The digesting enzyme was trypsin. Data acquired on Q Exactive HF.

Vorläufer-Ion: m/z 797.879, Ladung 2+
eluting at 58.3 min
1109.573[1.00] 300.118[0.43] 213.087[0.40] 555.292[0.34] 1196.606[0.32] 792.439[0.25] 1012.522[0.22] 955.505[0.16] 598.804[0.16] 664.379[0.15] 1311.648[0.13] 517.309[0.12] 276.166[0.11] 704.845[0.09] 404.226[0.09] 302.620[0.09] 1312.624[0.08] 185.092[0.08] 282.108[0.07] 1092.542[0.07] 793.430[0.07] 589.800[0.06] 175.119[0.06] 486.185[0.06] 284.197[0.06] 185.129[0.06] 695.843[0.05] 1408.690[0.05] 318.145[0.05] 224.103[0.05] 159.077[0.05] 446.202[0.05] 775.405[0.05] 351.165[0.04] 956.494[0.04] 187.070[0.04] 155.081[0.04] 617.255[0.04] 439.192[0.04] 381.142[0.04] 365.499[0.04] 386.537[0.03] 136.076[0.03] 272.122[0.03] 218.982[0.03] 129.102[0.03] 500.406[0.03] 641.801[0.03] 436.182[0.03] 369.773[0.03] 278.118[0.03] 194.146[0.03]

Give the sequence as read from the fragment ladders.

The precursor ion (m/z 797.879, charge 2+) has a neutral mass of 1593.743 Da.

Starting from water plus a proton (19.018), the y series reads from the C-terminus:
y1 175.119: +156.101 = R
y2 276.166: +101.047 = T
y3 404.226: +128.060 = Q
y4 517.309: +113.083 = L/I
y5 664.379: +147.070 = F
y6 792.439: +128.060 = Q
y7 955.505: +163.066 = Y
y8 1012.522: +57.017 = G
y9 1109.573: +97.051 = P
y10 1196.606: +87.033 = S
y11 1311.648: +115.042 = D
y12 1408.690: +97.042 = P
Delta mass, final y ion to intact peptide (MH+): 186.06 = possibly W, or A + D, or E + G (order not shown)

Starting from a proton (1.007), the b series reads from the N-terminus:
b? 187.070: +186.063 = possibly W, or A + D, or E + G (order not shown)
b? 486.185: +299.115 = residues left unassigned

From these steps alone: <186.063>PDSPGYQFLQTR. L is written for L/I.

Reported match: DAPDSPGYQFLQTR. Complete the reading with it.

186.063 = DA (calculated 186.064)
Calculated mass 1593.742 Da; observed 1593.743 Da.

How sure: almost certain
Identified fragments: Y immonium at 136.076, PG internal at 155.081, a2 at 159.077, y1 at 175.119, SP internal at 185.092, b2 at 187.070, PD internal at 213.087, y2 at 276.166, PDS-H2O internal at 282.108, PDS internal at 300.118, PGY internal at 318.145, b4-H2O at 381.142, y3 at 404.226, PGYQ internal at 446.202, b5 at 486.185, y4 at 517.309, y9++ at 555.292, y10-H2O++ at 589.800, y10++ at 598.804, PDSPGY internal at 617.255, y5 at 664.379, y12-H2O++ at 695.843, y12++ at 704.845, y6-NH3 at 775.405, y6 at 792.439, y7 at 955.505, y8 at 1012.522, y9-NH3 at 1092.542, y9 at 1109.573, y10 at 1196.606, y11 at 1311.648, y12 at 1408.690